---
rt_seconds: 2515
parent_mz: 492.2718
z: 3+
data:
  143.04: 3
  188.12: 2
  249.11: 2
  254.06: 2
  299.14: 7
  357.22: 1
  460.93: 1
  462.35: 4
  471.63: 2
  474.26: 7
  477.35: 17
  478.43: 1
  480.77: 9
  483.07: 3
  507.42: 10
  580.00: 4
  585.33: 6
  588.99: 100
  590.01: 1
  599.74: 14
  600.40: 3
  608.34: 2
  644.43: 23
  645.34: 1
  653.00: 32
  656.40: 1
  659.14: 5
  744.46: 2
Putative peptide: [Carbamidomethyl]-IQYGGSVKPNNIK (probable)
PTMs: carbamidomethylation on the N-terminus; Monoisotopic mass: 1473.7940 Da; Error: -0.3 ppm; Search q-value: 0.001; Protein match: Triosephosphate isomerase (tpiA, A6QF83); Location: 210-222; Taxon: Staphylococcus aureus; Neutral mass: 1473.794 Da; Order not fixed by the main ion series: G4-K8, P9-K13
Identified fragments:
588.99  y11²⁺
653.00  y12²⁺
599.74  b11-NH3²⁺ or b11-H2O²⁺
507.42  y10²⁺
299.14  b2
585.33  y5
580.00  y11-H2O²⁺
462.35  b3
143.04  a1

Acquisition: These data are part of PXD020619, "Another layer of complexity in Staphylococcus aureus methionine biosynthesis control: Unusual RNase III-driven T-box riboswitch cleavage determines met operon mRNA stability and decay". This one is from Staphylococcus aureus subsp. aureus str. Newman. The enzyme used for digestion was trypsin. The peptide ions were fragmented by CID. Fragment m/z values are accurate only to about 0.5.